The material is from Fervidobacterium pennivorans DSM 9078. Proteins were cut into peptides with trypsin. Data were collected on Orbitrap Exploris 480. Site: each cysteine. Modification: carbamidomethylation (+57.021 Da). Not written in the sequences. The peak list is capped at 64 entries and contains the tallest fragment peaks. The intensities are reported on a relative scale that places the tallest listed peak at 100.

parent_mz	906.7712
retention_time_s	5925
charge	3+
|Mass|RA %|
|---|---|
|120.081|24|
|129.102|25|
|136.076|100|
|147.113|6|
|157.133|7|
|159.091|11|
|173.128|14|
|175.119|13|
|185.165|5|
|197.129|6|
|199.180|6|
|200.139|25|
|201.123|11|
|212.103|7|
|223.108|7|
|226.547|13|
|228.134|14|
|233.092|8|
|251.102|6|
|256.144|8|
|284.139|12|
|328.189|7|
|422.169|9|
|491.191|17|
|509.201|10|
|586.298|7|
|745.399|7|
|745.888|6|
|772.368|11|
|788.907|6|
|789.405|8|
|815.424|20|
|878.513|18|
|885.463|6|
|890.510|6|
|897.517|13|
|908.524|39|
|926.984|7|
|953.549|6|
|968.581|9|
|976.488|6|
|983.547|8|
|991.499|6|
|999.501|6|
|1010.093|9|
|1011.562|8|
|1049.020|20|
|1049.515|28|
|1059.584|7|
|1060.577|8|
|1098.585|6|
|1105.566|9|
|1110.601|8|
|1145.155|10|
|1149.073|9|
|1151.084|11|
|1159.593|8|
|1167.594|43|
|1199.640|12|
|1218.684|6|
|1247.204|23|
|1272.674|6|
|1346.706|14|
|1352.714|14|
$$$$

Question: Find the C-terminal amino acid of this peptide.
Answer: R, arginine.

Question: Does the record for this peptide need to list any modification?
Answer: Yes, the peptide is modified: cyclisation to pyroglutamate on the N-terminus.

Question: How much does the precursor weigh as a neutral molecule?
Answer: Mass (neutral) 2717.292 Da, computed as (m/z − 1.00728) × 3.

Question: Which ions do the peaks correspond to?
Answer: y1 at 175.119 | y4 at 586.298 | y5 at 772.368 | y6 at 885.463 | y7 at 999.501 | y9 at 1167.594 | y11 at 1352.714 | y12 2+ at 745.399 | y13 2+ at 788.907 | y15 2+ at 926.984 | y16 2+ at 991.499 | y17 2+ at 1049.020 | y18 2+ at 1105.566 | y19 2+ at 1149.073 | b3 at 422.169 | b4 at 509.201 | b4-H2O at 491.191 | int SI-CO at 173.128 | int NI-CO at 200.139 | int SI at 201.123 | int YS-CO at 223.108 | int NI at 228.134 | int YS-H2O at 233.092 | int YS at 251.102 | immonium F at 120.081 | immonium Y at 136.076 | immonium W at 159.091 | y13 2+ 13C at 789.405 | y17 2+ 13C at 1049.515

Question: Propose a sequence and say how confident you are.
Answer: [-17.0265]-QFYSIDEYLSHGKPANIWYFTR
Est. probability: 99%
Other contenders: none close